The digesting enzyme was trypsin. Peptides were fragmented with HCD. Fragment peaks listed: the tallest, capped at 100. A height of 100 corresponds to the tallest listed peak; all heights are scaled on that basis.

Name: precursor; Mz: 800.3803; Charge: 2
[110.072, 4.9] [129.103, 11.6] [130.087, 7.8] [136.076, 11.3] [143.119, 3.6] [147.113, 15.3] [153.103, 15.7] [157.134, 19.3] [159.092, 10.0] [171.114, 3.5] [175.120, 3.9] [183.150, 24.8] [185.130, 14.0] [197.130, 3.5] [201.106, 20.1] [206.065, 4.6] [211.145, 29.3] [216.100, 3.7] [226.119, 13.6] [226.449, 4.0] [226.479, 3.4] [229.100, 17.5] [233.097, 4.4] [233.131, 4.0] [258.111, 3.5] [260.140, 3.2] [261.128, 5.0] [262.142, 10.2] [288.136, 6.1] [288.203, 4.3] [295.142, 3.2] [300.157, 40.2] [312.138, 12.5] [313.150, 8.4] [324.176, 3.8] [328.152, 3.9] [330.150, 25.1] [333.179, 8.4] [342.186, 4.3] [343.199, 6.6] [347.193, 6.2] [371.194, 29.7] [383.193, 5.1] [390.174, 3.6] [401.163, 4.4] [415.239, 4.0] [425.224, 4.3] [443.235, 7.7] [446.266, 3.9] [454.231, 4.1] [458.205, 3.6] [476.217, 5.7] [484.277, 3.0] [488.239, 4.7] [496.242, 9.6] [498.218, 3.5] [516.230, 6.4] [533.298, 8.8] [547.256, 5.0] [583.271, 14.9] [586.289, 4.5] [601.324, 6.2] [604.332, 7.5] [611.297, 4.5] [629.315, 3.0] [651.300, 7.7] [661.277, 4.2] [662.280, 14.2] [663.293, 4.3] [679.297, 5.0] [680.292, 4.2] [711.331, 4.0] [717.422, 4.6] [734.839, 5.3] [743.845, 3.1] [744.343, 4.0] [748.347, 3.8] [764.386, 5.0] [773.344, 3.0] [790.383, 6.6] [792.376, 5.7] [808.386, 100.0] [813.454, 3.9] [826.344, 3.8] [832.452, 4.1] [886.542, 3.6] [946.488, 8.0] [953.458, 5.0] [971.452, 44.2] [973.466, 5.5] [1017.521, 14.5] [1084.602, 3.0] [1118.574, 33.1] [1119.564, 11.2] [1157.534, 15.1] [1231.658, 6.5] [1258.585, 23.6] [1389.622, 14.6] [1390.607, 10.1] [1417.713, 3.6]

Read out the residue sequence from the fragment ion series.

The precursor sits at m/z 800.3803 with charge 2+, so the neutral mass is 1598.746 Da.

y ions in order from the C-terminus, measured from water plus a proton (19.018):
y1 147.113: +128.095 = K
y2 262.142: +115.029 = D
y3 333.179: +71.037 = A
y4 496.242: +163.063 = Y
y5 583.271: +87.029 = S
y6 711.331: +128.060 = Q
y7 808.386: +97.055 = P
y8 971.452: +163.066 = Y
y9 1157.534: +186.082 = W
y10 1258.585: +101.051 = T
y11 1389.622: +131.037 = M
From the last y ion up to MH+: 210.13 = a gap (could be L/I + P, in either order)

b series, read from the N-terminus, beginning at a proton (1.007):
b2 211.145: +210.138 = a gap (could be L/I + P, in either order)
b3 342.186: +131.041 = M
b4 443.235: +101.049 = T
b5 629.315: +186.080 = W
b6 792.376: +163.061 = Y

Result: (210.138 Da)MTWYPQSYADK, incomplete where a mass is shown.

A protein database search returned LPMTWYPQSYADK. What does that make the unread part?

LP accounts for the 210.138 gap (calc. 210.137).
Calculated mass 1598.744 Da; observed 1598.746 Da.

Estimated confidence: 0.99
Explained peaks: 129.103 -> y1-H2O | 130.087 -> y1-NH3 | 136.076 -> immonium Y | 147.113 -> y1 | 159.092 -> immonium W | 183.150 -> a2 | 201.106 -> internal PM-CO | 211.145 -> b2 | 216.100 -> internal QS | 226.119 -> internal PQ | 229.100 -> internal PM | 233.097 -> internal MT | 260.140 -> internal TW-CO | 262.142 -> y2 | 288.136 -> internal TW | 295.142 -> internal PQS-H2O | 312.138 -> internal PMT-H2O | 313.150 -> internal PQS | 324.176 -> b3-H2O | 330.150 -> internal PMT | 333.179 -> y3 | 342.186 -> b3 | 415.239 -> a4 | 425.224 -> b4-H2O | 443.235 -> b4 | 476.217 -> internal YPQS | 496.242 -> y4 | 516.230 -> internal PMTW | 547.256 -> internal PQSYA | 583.271 -> y5 | 601.324 -> a5 | 611.297 -> b5-H2O | 629.315 -> b5 | 662.280 -> internal PQSYAD | 679.297 -> internal PMTWY | 711.331 -> y6 | 734.839 -> y12-H2O++ | 743.845 -> y12++ | 744.343 -> y12++ M+1 | 764.386 -> a6 | 790.383 -> y7-H2O | 792.376 -> b6 | 808.386 -> y7 | 971.452 -> y8 | 1157.534 -> y9 | 1258.585 -> y10 | 1389.622 -> y11